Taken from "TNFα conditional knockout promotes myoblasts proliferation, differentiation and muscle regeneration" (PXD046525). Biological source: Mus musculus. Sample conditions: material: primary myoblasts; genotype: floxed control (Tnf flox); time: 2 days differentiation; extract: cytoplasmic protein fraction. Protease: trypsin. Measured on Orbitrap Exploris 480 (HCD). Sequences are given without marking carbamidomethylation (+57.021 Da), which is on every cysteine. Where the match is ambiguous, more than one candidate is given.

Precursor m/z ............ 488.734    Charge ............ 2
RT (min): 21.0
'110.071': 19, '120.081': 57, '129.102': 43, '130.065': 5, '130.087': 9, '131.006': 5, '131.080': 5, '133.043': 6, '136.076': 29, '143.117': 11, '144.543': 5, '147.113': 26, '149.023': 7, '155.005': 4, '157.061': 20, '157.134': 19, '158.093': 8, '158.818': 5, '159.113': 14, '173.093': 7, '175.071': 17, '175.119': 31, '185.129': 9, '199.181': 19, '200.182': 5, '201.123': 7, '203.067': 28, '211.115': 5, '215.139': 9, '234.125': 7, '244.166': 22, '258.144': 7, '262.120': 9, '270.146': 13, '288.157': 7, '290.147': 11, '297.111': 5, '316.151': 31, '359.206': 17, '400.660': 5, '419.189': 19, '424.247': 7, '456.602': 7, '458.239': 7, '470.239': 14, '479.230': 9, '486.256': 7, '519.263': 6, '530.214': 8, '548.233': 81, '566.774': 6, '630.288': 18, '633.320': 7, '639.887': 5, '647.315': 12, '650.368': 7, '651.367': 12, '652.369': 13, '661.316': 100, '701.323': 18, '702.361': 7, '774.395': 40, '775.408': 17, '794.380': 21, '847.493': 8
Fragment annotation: y1+ +R = 175.119, y2+ +D = 290.147, y3+ +E = 419.189, y4+ +E = 548.233, y5+ +L = 661.316, y6+ +L = 774.395, b2+ +SD = 203.067, b3+ +L = 316.151, y1-NH3+ = 158.093, a2+ = 175.071, a3+ = 288.157
Ranked matches:
- SDLLEEDR (near certain, 99%)
Elemental formula: C39H65N11O18
Matched intensity: 36%
Backbone bonds with an ion: 6 of 7
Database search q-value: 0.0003
Protein's organism: Mus musculus
Measured neutral mass: 975.453 Da
Order not fixed by the main ion series: S1-D2